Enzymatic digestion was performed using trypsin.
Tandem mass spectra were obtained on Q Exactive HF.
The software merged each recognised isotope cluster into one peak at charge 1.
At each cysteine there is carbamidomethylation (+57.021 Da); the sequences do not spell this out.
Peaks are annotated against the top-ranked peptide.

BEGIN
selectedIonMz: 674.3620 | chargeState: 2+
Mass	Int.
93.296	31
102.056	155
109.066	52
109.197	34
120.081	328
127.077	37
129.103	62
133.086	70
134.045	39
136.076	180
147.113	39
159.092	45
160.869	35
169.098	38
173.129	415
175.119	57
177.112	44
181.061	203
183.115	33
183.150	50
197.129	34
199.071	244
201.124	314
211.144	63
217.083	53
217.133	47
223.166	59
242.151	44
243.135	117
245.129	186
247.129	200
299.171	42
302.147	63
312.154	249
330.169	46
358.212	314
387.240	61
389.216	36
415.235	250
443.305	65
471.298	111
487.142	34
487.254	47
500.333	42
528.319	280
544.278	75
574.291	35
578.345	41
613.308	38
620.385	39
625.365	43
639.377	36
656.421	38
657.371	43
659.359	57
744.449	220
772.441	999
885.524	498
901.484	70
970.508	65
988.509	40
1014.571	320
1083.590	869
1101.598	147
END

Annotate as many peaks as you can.
134.045  y1+
247.129  y2+
211.144  b2+
358.212  b3+
471.298  b4+
528.319  b5+
772.441  b7+
885.524  b8+
1014.571  b9+
1101.598  b10+
1083.590  b10-H2O+
183.150  a2+
443.305  a4+
744.449  a7+
173.129  SI-CO internal
199.071  ES-H2O internal
201.124  SI internal
217.083  ES internal
217.133  PF-CO internal
243.135  LE internal
245.129  PF internal
312.154  LES-H2O internal
330.169  LES internal
415.235  PFIG internal
487.254  PFLE internal
574.291  PFLES internal
659.359  PFIGPF internal
102.056  E immonium
120.081  F immonium

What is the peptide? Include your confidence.
  IPFIGPFLESID (prob. 0.98)

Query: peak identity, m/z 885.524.
That peak, m/z 885.524, is b8+: the first 8 residues (IPFIGPFL), charge 1+.